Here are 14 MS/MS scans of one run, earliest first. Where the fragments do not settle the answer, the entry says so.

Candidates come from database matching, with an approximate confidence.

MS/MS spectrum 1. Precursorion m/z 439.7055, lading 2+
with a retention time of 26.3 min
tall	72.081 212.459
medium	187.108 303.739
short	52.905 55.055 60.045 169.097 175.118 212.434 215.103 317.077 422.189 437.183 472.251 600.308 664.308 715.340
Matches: none found

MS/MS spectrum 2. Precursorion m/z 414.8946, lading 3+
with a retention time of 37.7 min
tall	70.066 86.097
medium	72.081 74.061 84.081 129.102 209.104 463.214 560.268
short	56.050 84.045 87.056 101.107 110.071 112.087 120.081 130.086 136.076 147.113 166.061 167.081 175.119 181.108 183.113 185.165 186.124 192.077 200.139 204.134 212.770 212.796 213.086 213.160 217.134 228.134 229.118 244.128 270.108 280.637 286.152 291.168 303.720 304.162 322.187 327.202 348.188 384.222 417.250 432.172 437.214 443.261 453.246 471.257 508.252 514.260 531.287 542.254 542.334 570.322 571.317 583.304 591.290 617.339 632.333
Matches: unidentified

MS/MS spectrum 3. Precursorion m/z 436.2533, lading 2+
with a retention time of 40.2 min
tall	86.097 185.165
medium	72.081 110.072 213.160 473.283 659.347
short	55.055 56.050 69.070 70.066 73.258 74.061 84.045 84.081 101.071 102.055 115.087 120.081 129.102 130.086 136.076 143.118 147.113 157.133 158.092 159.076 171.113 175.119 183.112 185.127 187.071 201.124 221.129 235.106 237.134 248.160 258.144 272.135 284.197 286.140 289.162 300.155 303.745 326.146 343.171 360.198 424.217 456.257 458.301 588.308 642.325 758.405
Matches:
  IGLELNGR | very low
Explained peaks:
- imm. E-H2O, 84.045
- imm. L/I, 86.097
- imm. E, 102.055
- a2, 143.118
- y1-NH3, 158.092
- b2, 171.113
- y1, 175.119
- b3, 284.197
- GLE internal, 300.155
- y5, 588.308

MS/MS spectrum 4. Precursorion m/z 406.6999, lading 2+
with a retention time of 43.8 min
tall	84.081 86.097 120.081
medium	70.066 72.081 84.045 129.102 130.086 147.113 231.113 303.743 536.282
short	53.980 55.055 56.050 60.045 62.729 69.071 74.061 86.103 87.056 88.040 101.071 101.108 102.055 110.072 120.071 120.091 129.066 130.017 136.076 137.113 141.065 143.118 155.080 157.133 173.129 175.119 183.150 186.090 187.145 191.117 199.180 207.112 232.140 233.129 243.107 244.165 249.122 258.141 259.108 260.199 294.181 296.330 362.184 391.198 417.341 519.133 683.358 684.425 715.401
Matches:
  EFGANFK | moderate
Explained peaks:
- imm. E-H2O, 84.045
- imm. K-NH3, 84.081
- imm. N, 87.056
- imm. K, 101.108
- a1, 102.055
- imm. F, 120.081
- y1-H2O, 129.102
- y1-NH3, 130.086
- y1, 147.113
- GAN internal, 243.107
- a2, 249.122
- b2-H2O, 259.108
- y2, 294.181
- y3-NH3, 391.198
- y5, 536.282
- y6, 683.358

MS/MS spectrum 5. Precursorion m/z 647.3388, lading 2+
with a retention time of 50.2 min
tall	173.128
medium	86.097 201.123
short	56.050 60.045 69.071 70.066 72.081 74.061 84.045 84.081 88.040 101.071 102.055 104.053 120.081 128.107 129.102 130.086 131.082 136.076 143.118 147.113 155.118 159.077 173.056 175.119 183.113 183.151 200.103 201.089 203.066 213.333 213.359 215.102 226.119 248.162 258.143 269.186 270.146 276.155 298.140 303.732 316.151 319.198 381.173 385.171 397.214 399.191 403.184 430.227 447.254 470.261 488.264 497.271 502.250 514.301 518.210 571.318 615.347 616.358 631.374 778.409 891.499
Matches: unidentified

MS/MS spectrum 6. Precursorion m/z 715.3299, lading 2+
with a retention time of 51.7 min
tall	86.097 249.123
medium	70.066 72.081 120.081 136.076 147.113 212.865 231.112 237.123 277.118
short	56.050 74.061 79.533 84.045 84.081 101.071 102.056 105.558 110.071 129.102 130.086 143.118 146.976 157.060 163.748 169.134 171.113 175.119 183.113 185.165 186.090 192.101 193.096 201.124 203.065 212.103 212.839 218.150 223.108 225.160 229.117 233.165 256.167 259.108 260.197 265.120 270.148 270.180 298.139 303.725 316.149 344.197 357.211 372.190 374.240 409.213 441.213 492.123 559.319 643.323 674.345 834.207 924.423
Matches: unidentified

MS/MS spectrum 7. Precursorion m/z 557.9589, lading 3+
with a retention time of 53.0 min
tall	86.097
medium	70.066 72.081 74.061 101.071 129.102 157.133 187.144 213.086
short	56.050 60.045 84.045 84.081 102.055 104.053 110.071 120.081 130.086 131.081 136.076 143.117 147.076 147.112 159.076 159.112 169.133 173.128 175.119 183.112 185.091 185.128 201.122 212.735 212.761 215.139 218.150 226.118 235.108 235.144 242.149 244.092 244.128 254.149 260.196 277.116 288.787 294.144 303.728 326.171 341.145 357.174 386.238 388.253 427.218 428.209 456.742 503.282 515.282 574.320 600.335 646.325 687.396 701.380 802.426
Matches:
  DKISAMPDLTPDQIK | very high
Theoretical neutral mass: 1670.8549 Da; Error: -0.0 ppm; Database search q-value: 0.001; Taxon: Fructobacillus tropaeoli
Explained peaks:
- imm. S, 60.045
- imm. P, 70.066
- y1 2+, 74.061
- imm. Q-NH3, 84.045
- imm. K-NH3, 84.081
- imm. L/I, 86.097
- imm. Q, 101.071
- imm. M, 104.053
- y1-H2O, 129.102
- y1-NH3, 130.086
- SA-CO internal, 131.081
- y1, 147.112
- SA internal, 159.076
- IS-CO internal, 173.128
- IS-H2O internal, 183.112
- PD-CO internal, 185.091
- LT-CO internal, 187.144
- IS internal, 201.122
- PD internal, 213.086
- LT internal, 215.139
- b2-H2O, 226.118
- QI internal, 242.149
- DQ internal, 244.092
- b2, 244.128
- y2, 260.196
- PDL internal, 326.171
- PDQ internal, 341.145
- DQI internal, 357.174
- y3, 388.253
- b4-NH3, 427.218
- y8-NH3 2+, 456.742
- y4, 503.282
- b5, 515.282
- y5, 600.335
- b6, 646.325
- y6, 701.380

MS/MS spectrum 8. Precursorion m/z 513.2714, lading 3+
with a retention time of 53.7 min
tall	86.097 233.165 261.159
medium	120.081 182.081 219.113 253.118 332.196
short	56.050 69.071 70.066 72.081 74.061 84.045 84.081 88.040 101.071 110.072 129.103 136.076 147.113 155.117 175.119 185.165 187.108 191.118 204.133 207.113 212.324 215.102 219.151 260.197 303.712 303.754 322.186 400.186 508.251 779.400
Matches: unassigned

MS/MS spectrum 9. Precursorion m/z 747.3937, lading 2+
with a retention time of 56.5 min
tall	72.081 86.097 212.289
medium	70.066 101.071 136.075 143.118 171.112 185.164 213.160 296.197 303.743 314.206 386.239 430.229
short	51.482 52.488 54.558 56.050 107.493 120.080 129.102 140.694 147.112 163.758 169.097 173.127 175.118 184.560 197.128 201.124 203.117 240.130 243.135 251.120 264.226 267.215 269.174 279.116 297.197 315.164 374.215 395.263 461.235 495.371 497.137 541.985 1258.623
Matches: no confident match

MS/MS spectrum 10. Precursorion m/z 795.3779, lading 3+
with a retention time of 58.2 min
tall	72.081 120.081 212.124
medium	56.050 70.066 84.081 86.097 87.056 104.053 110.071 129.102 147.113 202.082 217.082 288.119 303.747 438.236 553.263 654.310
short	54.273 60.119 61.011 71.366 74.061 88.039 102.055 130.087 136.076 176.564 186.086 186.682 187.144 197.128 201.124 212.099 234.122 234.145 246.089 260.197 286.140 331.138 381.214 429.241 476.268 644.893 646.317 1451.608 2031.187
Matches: no confident match

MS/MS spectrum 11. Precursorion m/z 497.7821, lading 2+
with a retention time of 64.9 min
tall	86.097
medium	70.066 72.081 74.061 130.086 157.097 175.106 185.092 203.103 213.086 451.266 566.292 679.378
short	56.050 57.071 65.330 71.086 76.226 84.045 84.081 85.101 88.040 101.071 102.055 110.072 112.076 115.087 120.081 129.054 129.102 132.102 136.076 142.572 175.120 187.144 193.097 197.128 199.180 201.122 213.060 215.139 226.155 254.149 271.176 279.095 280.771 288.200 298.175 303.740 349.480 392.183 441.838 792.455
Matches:
  TTLLDYLR | very high
Theoretical neutral mass: 993.5495 Da; Error: +0.2 ppm; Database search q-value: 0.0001; Taxon: Fructobacillus tropaeoli
Explained peaks:
- a1, 74.061
- imm. L/I, 86.097
- imm. D, 88.040
- imm. Y, 136.076
- a2, 175.106
- y1, 175.120
- b2-H2O, 185.092
- TL-CO internal, 187.144
- TL-H2O internal, 197.128
- b2, 203.103
- TL internal, 215.139
- y2-NH3, 271.176
- DY internal, 279.095
- y2, 288.200
- b3-H2O, 298.175
- LDY internal, 392.183
- y3, 451.266
- y4, 566.292
- y5, 679.378
- y6, 792.455

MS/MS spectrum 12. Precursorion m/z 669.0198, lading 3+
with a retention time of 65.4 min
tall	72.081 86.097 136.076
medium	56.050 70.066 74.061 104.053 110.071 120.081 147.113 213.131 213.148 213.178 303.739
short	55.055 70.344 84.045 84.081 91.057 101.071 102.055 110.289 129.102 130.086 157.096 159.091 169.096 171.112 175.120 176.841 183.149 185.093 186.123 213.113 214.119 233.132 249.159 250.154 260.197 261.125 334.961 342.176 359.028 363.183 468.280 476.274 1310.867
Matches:
  SPIAVVVDEYGGTAGIITDK | very low
Explained peaks:
- imm. P, 70.066
- imm. V, 72.081
- y1 2+, 74.061
- imm. E-H2O, 84.045
- imm. K-NH3, 84.081
- imm. L/I, 86.097
- imm. E, 102.055
- y1-H2O, 129.102
- y1-NH3, 130.086
- imm. Y, 136.076
- y1, 147.113
- a2, 157.096
- AV internal, 171.112
- b2, 185.093
- y3, 363.183
- b5, 468.280
- y4, 476.274

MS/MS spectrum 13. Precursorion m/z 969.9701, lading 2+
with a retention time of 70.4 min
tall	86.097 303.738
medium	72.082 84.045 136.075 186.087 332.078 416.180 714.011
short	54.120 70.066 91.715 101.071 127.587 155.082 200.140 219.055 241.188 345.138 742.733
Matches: unidentified

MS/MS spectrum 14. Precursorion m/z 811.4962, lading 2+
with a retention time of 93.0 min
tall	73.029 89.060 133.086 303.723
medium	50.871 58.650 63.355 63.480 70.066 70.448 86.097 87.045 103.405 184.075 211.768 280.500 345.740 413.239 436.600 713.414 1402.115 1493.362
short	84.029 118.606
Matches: unknown

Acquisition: The biological material was derived from Fructobacillus tropaeoli. The sample was digested using trypsin. Recorded with HCD fragmentation (instrument: Q Exactive HF).